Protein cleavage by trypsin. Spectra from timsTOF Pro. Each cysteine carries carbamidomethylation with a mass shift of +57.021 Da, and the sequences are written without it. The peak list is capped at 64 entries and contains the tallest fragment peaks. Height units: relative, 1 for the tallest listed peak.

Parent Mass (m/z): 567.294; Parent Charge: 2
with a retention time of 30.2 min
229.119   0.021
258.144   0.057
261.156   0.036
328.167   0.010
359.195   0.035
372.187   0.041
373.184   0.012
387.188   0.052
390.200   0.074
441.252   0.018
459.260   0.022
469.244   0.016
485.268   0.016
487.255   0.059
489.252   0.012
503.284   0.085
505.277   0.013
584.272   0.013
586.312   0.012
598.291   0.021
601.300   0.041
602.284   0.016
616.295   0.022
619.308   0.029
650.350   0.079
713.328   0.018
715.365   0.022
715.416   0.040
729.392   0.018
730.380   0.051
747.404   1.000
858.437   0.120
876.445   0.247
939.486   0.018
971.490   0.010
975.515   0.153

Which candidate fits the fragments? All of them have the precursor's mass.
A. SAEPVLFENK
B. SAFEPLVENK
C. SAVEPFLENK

C fits best.

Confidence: confident
Explained peaks: 261.156 is y2, 390.200 is y3, 503.284 is y4, 650.350 is y5, 747.404 is y6, 876.445 is y7, 975.515 is y8, 258.144 is b3, 387.188 is b4, 372.187 is y3-H2O, 485.268 is y4-H2O, 729.392 is y6-H2O, 730.380 is y6-NH3, 858.437 is y7-H2O, 359.195 is a4, 229.119 is internal VE, 487.255 is internal EPFL, 601.300 is internal PFLEN